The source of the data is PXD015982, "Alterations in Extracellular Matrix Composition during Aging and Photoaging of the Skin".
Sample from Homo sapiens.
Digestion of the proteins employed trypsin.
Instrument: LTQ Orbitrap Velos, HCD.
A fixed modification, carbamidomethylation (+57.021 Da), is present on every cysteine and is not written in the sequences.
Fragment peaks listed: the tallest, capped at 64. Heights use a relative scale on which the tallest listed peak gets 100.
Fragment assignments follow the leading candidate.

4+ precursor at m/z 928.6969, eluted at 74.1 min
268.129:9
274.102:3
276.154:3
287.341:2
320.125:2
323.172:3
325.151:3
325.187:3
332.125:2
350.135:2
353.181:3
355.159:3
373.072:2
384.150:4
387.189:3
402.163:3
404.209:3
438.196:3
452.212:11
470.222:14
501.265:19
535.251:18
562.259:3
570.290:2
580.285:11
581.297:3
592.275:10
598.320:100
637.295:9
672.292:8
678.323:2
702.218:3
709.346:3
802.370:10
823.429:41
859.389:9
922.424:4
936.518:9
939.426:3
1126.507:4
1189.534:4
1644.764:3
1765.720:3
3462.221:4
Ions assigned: 276.154 [y2] | 404.209 [y3] | 501.265 [y4] | 598.320 [y5] | 823.429 [y7] | 936.518 [y8] | 274.102 [b3] | 402.163 [b5] | 922.424 [b11] | 1189.534 [b14] | 387.189 [y3-NH3] | 581.297 [y5-NH3] | 709.346 [y6-NH3] | 384.150 [b5-H2O] | 637.295 [b8-H2O] | 268.129 [GPP[+15.9949] internal] | 320.125 [GFD internal] | 323.172 [PQP internal] | 325.151 [GPP[+15.9949]G internal] | 325.187 [AGPV internal] | 332.125 [DFS-H2O internal] | 350.135 [DFS internal] | 353.181 [PPSA internal] | 355.159 [PQE internal] | 438.196 [P[+15.9949]GP[+15.9949]PG internal] | 452.212 [PPQE internal] | 535.251 [PP[+15.9949]GP[+15.9949]PG internal]
Possible sequences: {"TGDAGPVGPP[+15.9949]GP[+15.9949]PGP[+15.9949]P[+15.9949]GPPGPPSAGFDFSFLPQPPQEK": "outside chance"}
Neutral mass: 3710.758 Da